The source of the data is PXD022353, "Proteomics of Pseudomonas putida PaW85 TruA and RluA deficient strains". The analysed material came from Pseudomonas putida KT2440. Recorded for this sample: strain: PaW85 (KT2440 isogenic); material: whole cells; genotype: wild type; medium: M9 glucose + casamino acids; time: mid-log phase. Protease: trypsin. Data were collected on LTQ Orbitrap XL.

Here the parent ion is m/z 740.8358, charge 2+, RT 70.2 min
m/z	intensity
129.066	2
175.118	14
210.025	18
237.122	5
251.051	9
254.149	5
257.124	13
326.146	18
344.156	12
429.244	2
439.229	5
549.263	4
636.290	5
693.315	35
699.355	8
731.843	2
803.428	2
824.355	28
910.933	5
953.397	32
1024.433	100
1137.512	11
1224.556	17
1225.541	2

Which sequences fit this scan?
AGQSIAEMGSTGTDR - 0.99

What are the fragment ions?
b2	129.07
y1	175.12
b3	257.12
b4-H2O	326.15
b4	344.16
b5-H2O	439.23
y5	549.26
y6	636.29
y7	693.32
y8	824.36
y9	953.40
y10	1024.43
y11	1137.51
y12	1224.56

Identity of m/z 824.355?
m/z 824.355 is due to y8, that is, the last 8 residues (MGSTGTDR), charge 1+.

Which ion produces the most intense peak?
The peak at m/z 1024.433 comes from y10, that is, the last 10 residues (AEMGSTGTDR), charge 1+.

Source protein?
Metallopeptidase, M23B subfamily (PP_1622, Q88ME9), residues 225 to 239.